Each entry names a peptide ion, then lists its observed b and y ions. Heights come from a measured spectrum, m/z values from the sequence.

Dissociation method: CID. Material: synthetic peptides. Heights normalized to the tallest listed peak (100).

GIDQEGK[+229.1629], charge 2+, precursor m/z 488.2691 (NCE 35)
171.113:3.00 b2
286.140:6.00 b3
345.703:10.00 y4++
376.276:33.01 y1
403.216:28.00 y5++
414.198:12.00 b4
433.297:100.00 y2
459.758:2.00 y6++
543.241:36.01 b5
562.340:43.99 y3
600.262:7.00 b6
690.398:4.00 y4
805.425:5.00 y5

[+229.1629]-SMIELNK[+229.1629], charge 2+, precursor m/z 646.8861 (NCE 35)
317.202:33.01 b1
376.276:30.00 y1
448.243:56.01 b2
488.789:3.00 y6++
490.319:52.98 y2
561.327:62.01 b3
603.403:79.00 y3
690.369:100.00 b4
732.445:91.99 y4
803.453:42.99 b5
845.529:50.00 y5
917.496:29.00 b6
976.570:37.99 y6

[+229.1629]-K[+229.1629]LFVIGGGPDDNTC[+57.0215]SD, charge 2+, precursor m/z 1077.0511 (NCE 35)
381.107:2.00 y3
482.155:2.00 y4
587.428:26.00 b1
596.198:5.00 y5
615.902:7.00 b8++
664.429:3.00 b9++
700.512:16.00 b2
711.225:2.00 y6
721.942:52.98 b10++
779.456:100.00 b11++
836.477:35.01 b12++
847.581:37.99 b3
887.001:23.00 b13++
923.305:13.00 y8
946.649:72.02 b4
967.016:23.00 b14++
980.326:12.00 y9
1010.532:24.00 b15++
1037.348:9.00 y10
1059.733:66.02 b5
1094.369:17.00 y11
1116.755:23.00 b6
1173.776:21.00 b7
1207.453:15.00 y12
1230.797:20.00 b8
1306.522:3.00 y13
1442.877:10.00 b10
1453.590:2.00 y14
1557.904:10.00 b11
1566.674:2.00 y15
1671.947:3.00 b12
1772.995:2.00 b13

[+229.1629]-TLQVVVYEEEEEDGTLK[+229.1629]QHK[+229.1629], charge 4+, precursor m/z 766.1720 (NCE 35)
257.171:2.08 y2++
331.218:4.17 b1
371.250:2.08 y5+++
376.276:50.00 y1
423.940:22.91 y7+++
444.302:8.33 b2
462.282:6.25 y8+++
499.829:20.84 y4++
505.296:33.33 y9+++
513.335:16.66 y2
548.310:10.42 y10+++
556.371:20.84 y5++
572.361:29.17 b3
591.325:12.50 y11+++
606.895:8.33 y6++
634.339:16.66 y12+++
635.406:56.25 y7++
641.393:27.08 y3
671.429:75.00 b4
677.353:14.59 y13+++
692.919:39.58 y8++
731.707:39.58 y14+++
757.441:16.66 y9++
770.497:43.75 b5
797.753:8.33 y16+++
821.962:41.67 y10++
830.776:6.25 y17+++
869.566:100.00 b6
873.462:10.42 y18+++
886.483:62.50 y11++
896.137:22.91 b19+++
911.157:10.42 y19+++
951.004:66.65 y12++
998.651:6.25 y4
1015.526:50.00 y13++
1032.629:25.00 b7
1097.057:60.40 y14++
1146.592:27.08 y15++
1161.672:12.50 b8
1196.126:2.08 y16++
1211.144:4.17 b17++
1269.804:2.08 y7
1275.173:4.17 b18++
1290.714:8.33 b9
1419.757:4.17 b10
1792.869:4.17 b13

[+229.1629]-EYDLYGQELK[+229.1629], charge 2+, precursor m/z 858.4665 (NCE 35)
359.213:11.00 b1
376.276:30.00 y1
489.360:22.00 y2
522.276:9.00 b2
540.319:5.00 y7++
618.402:11.00 y3
637.303:100.00 b3
679.364:2.00 y9++
746.461:4.00 y4
750.387:20.00 b4
803.482:22.00 y5
913.450:20.00 b5
966.546:13.00 y6
970.472:7.00 b6
1079.630:40.99 y7
1098.531:8.00 b7
1194.657:6.00 y8
1227.573:15.00 b8
1340.657:11.00 b9
1357.720:15.00 y9

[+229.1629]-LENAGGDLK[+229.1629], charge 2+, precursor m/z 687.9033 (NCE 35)
331.208:1.10 y4++
343.254:9.89 b1
376.276:21.97 y1
472.297:20.87 b2
489.360:100.00 y2
516.780:2.20 y8++
586.340:15.38 b3
604.387:4.39 y3
657.377:19.78 b4
661.408:7.69 y4
714.398:4.39 b5
718.430:16.48 y5
771.420:5.49 b6
789.467:14.28 y6
886.447:95.61 b7
903.510:19.78 y7
999.531:10.99 b8
1032.552:14.28 y8

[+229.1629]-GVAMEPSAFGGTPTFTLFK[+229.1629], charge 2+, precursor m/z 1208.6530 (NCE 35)
376.276:8.00 y1
386.260:15.00 b2
457.297:29.00 b3
523.344:16.00 y2
588.338:35.01 b4
636.428:12.00 y3
717.380:100.00 b5
737.476:15.00 y4
814.433:5.00 b6
850.466:3.00 y14++
884.544:11.00 y5
901.465:13.00 b7
972.502:26.00 b8
985.592:3.00 y6
1065.561:3.00 y18++
1082.645:77.00 y7
1119.571:29.00 b9
1176.592:17.00 b10
1183.692:6.00 y8
1233.614:10.00 b11
1240.714:14.00 y9
1297.735:43.99 y10
1334.661:37.01 b12
1444.804:29.00 y11
1515.841:11.00 y12
1532.762:4.00 b14
1602.873:6.00 y13
1679.830:4.00 b15
1699.926:93.99 y14
1780.878:5.00 b16
1828.968:11.00 y15
1893.962:5.00 b17
1960.009:6.00 y16

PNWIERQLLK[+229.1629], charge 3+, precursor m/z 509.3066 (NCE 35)
212.103:11.00 b2
376.276:25.00 y1
398.182:11.00 b3
443.805:10.00 y5++
462.738:5.00 b7++
489.360:28.00 y2
519.280:8.00 b8++
564.869:38.99 y7++
575.822:9.00 b9++
602.444:5.00 y3
640.309:3.00 b5
657.908:100.00 y8++
714.930:41.99 y9++
730.502:3.00 y4
796.410:1.00 b6
924.469:1.00 b7

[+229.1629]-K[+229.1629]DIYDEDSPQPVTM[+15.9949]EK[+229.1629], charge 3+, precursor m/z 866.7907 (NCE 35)
351.731:13.56 b2++
376.276:27.12 y1
377.204:6.78 y4++
475.265:25.42 y6++
489.805:5.08 b4++
505.318:10.17 y2
539.294:3.39 y7++
547.318:47.46 b5++
587.428:15.26 b1
587.821:15.26 y8++
611.840:6.78 b6++
631.337:5.08 y9++
652.354:6.78 y3
669.353:98.29 b7++
702.455:8.47 b2
712.869:37.28 b8++
753.401:18.64 y4
761.396:10.17 b9++
810.885:3.39 y12++
815.539:5.08 b3
825.425:100.00 b10++
852.470:5.08 y5
873.951:1.70 b11++
923.485:18.64 b12++
948.959:10.17 y14++
949.523:55.91 y6
974.009:5.08 b13++
978.602:1.70 b4
1077.581:3.39 y7
1093.629:5.08 b5
1112.048:5.08 b15++
1174.634:10.17 y8
1222.672:6.78 b6
1261.666:16.94 y9
1337.699:8.47 b7
1376.693:1.70 y10
1424.731:11.87 b8
1505.735:5.08 y11
1649.842:6.78 b10

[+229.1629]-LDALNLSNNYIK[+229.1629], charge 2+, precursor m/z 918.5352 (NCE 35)
343.254:14.00 b1
376.276:49.00 y1
458.281:100.00 b2
489.360:22.00 y2
529.318:38.99 b3
642.402:37.99 b4
652.423:18.01 y3
756.445:64.01 b5
766.466:18.01 y4
869.529:43.99 b6
880.509:22.00 y5
956.561:16.00 b7
967.541:64.99 y6
1070.604:12.00 b8
1080.625:31.01 y7
1184.647:17.00 b9
1194.668:46.00 y8
1307.752:18.99 y9
1347.711:23.00 b10
1378.789:52.98 y10
1460.795:31.01 b11
1493.816:18.01 y11

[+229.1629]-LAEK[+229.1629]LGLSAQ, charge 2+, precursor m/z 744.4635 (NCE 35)
343.254:9.00 b1
414.291:6.00 b2
507.342:16.00 b5++
535.852:40.99 b6++
543.334:13.00 b3
588.335:2.00 y6
592.394:47.00 b7++
635.910:100.00 b8++
671.429:77.98 b9++
900.592:7.00 b4
945.593:14.00 y7
1013.676:7.00 b5
1070.697:4.00 b6
1074.636:7.00 y8
1145.673:17.00 y9
1183.781:6.00 b7
1270.813:2.00 b8
1341.851:2.00 b9

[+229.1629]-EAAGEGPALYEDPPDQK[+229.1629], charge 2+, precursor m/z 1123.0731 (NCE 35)
376.276:2.00 y1
430.250:1.00 b2
501.287:2.00 b3
504.334:11.00 y2
558.308:1.00 b4
619.361:5.00 y3
687.351:6.00 b5
716.414:2.00 y4
744.373:4.00 b6
813.467:91.99 y5
912.462:4.00 b8
928.494:3.00 y6
1025.547:6.00 b9
1057.536:3.00 y7
1188.610:4.00 b10
1220.600:4.00 y8
1317.652:5.00 b11
1333.684:2.00 y9
1432.679:100.00 b12
1501.774:3.00 y11
1558.795:5.00 y12
1741.812:8.00 b15
1744.859:2.00 y14

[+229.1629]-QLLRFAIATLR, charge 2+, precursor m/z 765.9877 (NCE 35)
288.203:6.90 y2
358.229:27.59 b1
389.251:5.17 y3
444.287:1.72 b5++
460.288:8.62 y4
471.313:39.65 b2
474.293:10.35 y8++
479.805:6.90 b6++
530.835:5.17 y9++
536.347:18.97 b7++
571.866:24.13 b8++
573.372:10.35 y5
584.397:20.69 b3
587.377:10.35 y10++
622.390:53.47 b9++
644.409:13.79 y6
678.932:75.88 b10++
740.498:24.13 b4
791.477:39.65 y7
887.566:8.62 b5
947.578:3.45 y8
958.604:10.35 b6
1060.663:5.17 y9
1071.688:22.41 b7
1142.725:17.24 b8
1173.747:3.45 y10
1243.772:18.97 b9
1356.856:100.00 b10